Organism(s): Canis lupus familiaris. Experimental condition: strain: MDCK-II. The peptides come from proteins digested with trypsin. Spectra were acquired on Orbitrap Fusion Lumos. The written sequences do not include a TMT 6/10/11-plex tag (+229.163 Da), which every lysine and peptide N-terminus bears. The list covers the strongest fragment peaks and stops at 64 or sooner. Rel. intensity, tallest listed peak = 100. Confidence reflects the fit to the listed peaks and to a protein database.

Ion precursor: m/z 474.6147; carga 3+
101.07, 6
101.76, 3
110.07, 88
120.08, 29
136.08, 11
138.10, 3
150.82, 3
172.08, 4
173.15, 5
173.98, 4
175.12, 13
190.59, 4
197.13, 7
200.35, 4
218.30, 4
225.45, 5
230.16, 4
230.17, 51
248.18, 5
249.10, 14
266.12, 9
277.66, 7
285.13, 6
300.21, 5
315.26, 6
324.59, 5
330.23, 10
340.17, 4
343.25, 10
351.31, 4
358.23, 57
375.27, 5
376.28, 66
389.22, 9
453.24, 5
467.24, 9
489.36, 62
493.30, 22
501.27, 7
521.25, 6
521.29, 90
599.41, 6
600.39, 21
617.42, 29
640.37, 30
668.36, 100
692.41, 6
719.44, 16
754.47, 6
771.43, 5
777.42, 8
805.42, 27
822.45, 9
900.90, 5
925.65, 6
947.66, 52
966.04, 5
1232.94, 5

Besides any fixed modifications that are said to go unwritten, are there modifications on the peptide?
None to report.

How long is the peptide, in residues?
7 residues.

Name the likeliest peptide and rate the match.
QYFHQLK
How sure: 0.99

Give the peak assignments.
mz,ion
101.07,Imm-Q
110.07,Imm-H
120.08,Imm-F
136.08,Imm-Y
230.17,intact tag
266.12,int HQ
285.13,int FH
330.23,a1
358.23,b1
376.28,y1
467.24,b5^2+
489.36,y2
493.30,a2
521.29,b2
599.41,y3-H2O
600.39,y3-NH3
617.42,y3
640.37,a3
668.36,b3
754.47,y4
777.42,a4
805.42,b4